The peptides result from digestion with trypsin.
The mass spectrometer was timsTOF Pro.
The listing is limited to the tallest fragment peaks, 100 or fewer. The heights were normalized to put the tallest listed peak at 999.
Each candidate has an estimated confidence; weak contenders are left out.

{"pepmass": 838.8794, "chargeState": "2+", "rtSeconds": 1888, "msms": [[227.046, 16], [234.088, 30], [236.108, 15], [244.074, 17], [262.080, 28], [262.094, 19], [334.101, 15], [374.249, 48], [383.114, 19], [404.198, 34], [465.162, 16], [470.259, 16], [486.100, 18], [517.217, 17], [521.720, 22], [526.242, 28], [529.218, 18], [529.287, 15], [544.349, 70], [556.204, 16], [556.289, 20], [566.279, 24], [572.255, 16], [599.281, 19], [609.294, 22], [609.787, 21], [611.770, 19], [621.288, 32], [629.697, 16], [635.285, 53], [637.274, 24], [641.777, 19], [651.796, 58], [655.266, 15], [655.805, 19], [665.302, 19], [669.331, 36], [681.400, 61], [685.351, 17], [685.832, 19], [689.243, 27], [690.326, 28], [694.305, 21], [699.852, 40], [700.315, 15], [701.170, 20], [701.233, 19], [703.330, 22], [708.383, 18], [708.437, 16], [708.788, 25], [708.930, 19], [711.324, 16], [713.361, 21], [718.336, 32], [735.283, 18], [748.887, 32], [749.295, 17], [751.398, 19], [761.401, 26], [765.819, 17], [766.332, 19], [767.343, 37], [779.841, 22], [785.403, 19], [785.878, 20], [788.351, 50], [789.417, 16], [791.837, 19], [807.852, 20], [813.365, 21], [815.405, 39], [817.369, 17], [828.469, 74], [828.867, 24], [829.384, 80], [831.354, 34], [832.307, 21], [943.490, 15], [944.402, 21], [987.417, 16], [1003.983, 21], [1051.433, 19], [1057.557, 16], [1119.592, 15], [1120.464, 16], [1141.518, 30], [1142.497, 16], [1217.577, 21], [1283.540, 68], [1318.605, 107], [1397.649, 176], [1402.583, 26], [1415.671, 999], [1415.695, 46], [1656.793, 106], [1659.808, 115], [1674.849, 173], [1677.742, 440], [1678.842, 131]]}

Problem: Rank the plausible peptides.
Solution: TC[Carbamidomethyl]PTC[Carbamidomethyl]NDFHGLVQK (99%)

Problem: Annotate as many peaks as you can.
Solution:
y12	1415.67
y12-H2O	1397.65
y11	1318.61
y7	828.47
y5	544.35
y6	681.40
y13^2	788.35
a2	234.09
b2	262.08
b12	1402.58
y10^2	609.29
y13-NH3^2	779.84
y10	1217.58
b2-H2O	244.07
b13^2	765.82
y9	1057.56
y8	943.49

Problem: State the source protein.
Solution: Protein kinase C-binding protein NELL2 (EOD39_6988, A0A662YZN4, Acipenser ruthenus), residues 122 to 135; it is shared, with other genes numbering 104.

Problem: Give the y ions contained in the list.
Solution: y5, y6, y7, y8, y9, y10, y11, y12 and y13.